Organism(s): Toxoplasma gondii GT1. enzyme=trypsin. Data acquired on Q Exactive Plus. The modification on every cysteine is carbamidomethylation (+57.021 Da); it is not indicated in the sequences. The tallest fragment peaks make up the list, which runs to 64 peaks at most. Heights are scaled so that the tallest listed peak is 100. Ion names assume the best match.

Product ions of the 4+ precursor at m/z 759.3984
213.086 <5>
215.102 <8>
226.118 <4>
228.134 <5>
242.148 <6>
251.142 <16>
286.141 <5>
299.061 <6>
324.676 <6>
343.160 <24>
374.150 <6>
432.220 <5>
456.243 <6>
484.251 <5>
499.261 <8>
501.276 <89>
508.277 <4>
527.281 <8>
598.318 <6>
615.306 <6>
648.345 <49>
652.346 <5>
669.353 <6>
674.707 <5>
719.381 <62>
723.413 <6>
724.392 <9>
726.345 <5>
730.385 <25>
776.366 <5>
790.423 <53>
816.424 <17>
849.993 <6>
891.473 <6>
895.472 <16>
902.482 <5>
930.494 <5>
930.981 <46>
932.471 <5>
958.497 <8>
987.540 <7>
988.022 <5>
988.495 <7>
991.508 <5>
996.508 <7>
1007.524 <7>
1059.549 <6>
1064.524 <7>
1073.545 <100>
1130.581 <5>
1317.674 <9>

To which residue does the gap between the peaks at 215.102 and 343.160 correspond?
It works out to 128.058, which fits glutamine (Q) (residue mass 128.059).

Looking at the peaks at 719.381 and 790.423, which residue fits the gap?
The difference is 71.042, which corresponds to alanine (A), residue mass 71.037.

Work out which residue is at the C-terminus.
It is arginine (R).

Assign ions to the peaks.
215.102 = b2; 226.118 = int PQ; 228.134 = int VQ; 242.148 = int QI; 251.142 = y4++; 286.141 = int LGD; 324.676 = y5++; 343.160 = b3; 456.243 = b4; 484.251 = y4-NH3; 501.276 = y4; 527.281 = b5; 598.318 = b6; 648.345 = y5; 669.353 = b7; 719.381 = y6; 790.423 = y7; 930.981 = b18++; 1007.524 = b20-NH3++; 1073.545 = b21++

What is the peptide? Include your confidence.
DVQIAAASAQKPHPEVFALGDVAAFPQTR [0.99]

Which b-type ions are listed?
b2, b3, b4, b5, b6, b7, b18 and b21.

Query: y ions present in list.
y4, y5, y6 and y7.

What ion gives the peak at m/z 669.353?
The signal at m/z 669.353 is annotated b7: the first 7 residues (DVQIAAA), charge 1+.

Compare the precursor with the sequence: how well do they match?
Compared with the calculated m/z (759.3991), the error amounts to -0.9 ppm.